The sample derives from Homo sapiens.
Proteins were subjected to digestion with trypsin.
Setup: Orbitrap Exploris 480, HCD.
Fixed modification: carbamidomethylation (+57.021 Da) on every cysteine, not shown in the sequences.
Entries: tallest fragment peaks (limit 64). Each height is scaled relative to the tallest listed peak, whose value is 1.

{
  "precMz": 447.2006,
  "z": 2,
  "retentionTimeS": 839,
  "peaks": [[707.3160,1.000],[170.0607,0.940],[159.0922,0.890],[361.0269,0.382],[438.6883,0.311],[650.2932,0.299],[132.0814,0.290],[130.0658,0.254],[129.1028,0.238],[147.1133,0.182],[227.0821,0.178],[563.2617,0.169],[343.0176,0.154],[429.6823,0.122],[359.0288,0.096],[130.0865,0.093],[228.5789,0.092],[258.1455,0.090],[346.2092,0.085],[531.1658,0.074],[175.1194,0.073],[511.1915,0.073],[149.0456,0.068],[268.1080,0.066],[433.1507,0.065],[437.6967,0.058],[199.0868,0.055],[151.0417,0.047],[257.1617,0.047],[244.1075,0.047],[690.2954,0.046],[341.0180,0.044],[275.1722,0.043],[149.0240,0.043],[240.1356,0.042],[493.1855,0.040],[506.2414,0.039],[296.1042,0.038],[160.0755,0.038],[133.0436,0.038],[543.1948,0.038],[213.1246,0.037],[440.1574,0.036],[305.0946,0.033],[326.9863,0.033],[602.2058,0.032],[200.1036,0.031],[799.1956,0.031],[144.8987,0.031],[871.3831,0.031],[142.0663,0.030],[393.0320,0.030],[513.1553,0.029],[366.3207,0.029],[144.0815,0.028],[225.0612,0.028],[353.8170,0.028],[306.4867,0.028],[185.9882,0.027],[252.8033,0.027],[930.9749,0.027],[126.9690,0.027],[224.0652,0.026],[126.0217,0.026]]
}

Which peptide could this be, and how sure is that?
1) WGSGCAQK (99%)

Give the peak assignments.
y1 +K 147.1133
y2 +Q 275.1722
y3 +A 346.2092
y4 +C 506.2414
y5 +G 563.2617
y6 +S 650.2932
y7 +G 707.3160
b2 +WG 244.1075
y1-H2O 129.1028
y1-NH3 130.0865
y2-H2O 257.1617
y2-NH3 258.1455
y7-NH3 690.2954
precursor-NH3++ 438.6883
int AQ 200.1036
int SGC 305.0946
immonium C(cam) 133.0436
immonium W 159.0922

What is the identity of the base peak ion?
Ion: y7. m/z: 707.3160. Corresponds to the last 7 residues (GSGCAQK), charge 1+.

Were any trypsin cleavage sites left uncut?
There are none.

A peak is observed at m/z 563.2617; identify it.
At m/z 563.2617 the ion is y5, which denotes the last 5 residues (GCAQK), charge 1+.

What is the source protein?
Serine protease 1 (PRSS1, P00760, Bos taurus), residues 216 to 223.